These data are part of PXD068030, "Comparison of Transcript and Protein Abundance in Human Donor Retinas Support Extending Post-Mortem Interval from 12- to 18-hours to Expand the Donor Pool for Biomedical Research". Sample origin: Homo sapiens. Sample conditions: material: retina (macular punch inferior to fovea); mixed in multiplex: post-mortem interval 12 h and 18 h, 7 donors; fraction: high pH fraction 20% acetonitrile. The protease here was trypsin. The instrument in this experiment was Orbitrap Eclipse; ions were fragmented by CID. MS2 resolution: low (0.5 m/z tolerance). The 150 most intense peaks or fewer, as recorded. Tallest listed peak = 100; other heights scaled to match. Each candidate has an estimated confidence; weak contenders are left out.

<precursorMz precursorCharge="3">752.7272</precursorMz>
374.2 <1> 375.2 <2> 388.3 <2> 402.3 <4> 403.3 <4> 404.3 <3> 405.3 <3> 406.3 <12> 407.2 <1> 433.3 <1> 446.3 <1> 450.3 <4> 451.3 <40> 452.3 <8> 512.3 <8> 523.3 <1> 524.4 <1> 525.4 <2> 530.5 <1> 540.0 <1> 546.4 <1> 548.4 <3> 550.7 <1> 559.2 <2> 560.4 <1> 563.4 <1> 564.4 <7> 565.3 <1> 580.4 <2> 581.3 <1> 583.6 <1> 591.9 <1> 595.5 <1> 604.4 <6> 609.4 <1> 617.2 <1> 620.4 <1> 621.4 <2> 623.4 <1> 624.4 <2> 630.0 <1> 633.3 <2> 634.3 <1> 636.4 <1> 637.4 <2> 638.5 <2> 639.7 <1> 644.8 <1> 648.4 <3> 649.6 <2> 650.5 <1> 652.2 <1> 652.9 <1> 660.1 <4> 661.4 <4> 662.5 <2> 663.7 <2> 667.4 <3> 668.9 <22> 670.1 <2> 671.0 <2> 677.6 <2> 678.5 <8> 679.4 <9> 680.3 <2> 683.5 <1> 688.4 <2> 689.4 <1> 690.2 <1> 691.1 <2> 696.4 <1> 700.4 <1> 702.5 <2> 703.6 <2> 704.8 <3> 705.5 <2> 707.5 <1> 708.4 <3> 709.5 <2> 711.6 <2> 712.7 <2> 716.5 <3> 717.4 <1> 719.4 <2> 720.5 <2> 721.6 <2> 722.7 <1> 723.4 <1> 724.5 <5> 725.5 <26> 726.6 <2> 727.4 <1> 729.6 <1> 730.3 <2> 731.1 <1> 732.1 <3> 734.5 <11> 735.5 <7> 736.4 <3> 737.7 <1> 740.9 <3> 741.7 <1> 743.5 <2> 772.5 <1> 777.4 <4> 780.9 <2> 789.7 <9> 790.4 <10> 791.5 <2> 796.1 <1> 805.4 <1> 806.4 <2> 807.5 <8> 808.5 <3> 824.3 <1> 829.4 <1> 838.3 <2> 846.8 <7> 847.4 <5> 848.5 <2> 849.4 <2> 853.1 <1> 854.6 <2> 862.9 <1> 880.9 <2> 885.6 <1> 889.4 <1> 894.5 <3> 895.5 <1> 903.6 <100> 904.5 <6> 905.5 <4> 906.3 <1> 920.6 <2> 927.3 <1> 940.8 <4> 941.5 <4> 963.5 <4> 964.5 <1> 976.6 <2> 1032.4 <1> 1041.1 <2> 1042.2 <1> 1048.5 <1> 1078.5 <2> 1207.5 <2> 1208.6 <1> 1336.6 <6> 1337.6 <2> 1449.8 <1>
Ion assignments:
451.3  y1
564.4  y2
678.5  y3
807.5  y4
920.6  y5
525.4  y6^2+
648.4  b3
777.4  b4
963.5  b5
1078.5  b6
604.4  b7^2+
1336.6  b8
668.9  b8^2+
725.5  b9^2+
789.7  b10^2+
903.6  b12^2+
661.4  y3-NH3
405.3  a1
452.3  y1 13C
565.3  y2 13C
649.6  b3 13C
662.5  y3-NH3 13C
808.5  y4 13C
964.5  b5 13C
1337.6  b8 13C
Candidate: [TMTpro]-QTNEWDEEIENLK[TMTpro] (0.98)
Precursor mass error: +1.4 ppm | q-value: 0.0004 | Organism: Homo sapiens | Residues the ladder does not order: Q1-N3